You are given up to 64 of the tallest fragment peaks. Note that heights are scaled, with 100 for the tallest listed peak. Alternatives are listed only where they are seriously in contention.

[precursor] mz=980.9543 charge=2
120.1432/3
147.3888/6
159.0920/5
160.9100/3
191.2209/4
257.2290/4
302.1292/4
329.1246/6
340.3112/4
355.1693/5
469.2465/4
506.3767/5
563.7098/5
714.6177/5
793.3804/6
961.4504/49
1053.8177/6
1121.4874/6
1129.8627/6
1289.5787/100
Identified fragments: {"y9": 961.45, "y10 +C(+57.02)": 1121.49, "y12 +PA": 1289.58, "imm(W)": 159.09}
Top hit: VLDASWPAC(+57.02)PATC(+57.02)QAASR (tentative)
Observed mass: 1959.894 Da

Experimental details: The study covers Spodoptera frugiperda and Trichoplusia ni. Conditions of this sample: strain: High Five; material: cells; extract: tryptic peptides, high pH reversed-phase prefractionated; method: MaxQuant Andromeda peak list, HCD FTMS. The enzyme used for digestion was trypsin. Fragment m/z values are singly charged equivalents where a charge could be assigned, and as recorded otherwise.